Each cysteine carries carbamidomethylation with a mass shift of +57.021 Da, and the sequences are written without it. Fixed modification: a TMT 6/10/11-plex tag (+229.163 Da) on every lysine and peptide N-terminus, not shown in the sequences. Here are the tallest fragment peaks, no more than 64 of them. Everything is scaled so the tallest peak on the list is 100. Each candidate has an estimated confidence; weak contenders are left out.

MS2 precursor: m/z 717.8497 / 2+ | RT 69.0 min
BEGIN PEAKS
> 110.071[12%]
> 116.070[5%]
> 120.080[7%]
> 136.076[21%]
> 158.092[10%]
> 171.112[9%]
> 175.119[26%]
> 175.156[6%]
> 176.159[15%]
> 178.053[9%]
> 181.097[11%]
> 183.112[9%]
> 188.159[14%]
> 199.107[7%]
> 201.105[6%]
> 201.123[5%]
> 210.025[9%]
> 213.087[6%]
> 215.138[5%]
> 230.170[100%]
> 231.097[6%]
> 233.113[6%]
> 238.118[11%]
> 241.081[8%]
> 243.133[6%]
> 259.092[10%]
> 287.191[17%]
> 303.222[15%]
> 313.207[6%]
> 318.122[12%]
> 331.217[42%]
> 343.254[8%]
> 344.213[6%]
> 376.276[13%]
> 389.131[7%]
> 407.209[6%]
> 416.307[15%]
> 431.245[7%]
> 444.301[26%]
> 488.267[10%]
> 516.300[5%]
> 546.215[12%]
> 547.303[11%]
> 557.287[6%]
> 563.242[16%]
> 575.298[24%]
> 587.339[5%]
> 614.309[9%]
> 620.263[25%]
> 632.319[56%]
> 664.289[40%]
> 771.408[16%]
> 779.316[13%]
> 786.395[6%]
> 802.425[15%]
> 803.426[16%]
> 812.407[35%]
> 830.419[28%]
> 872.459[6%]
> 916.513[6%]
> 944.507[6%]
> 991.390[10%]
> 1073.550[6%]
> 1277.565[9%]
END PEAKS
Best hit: TIPDDTPMCR, secure
Error: +0.2 ppm | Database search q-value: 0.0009 | Taxon: Homo sapiens | Neutral mass: 1433.685 Da | Residues whose order the peaks leave open: P3-D4, P7-C9
Ion assignments: y1 +R 175.12 | y4 +PMC 563.24 | y5 +T 664.29 | y6 +D 779.32 | y8 +PD 991.39 | b1 +T 331.22 | b2 +I 444.30 | b5 +PDD 771.41 | b6 +T 872.46 | y1-17 158.09 | y2-17 318.12 | y4-17 546.22 | a1 303.22 | a2 416.31 | internal PMC 389.13 | intact tag 230.17

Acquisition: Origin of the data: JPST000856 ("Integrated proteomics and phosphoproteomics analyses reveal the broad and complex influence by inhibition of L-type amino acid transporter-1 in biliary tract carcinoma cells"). Source species: Homo sapiens. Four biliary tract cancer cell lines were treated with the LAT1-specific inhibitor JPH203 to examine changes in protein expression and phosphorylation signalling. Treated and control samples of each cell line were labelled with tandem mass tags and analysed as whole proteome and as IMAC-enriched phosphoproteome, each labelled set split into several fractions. The sample was digested using trypsin. Instrument = Q Exactive.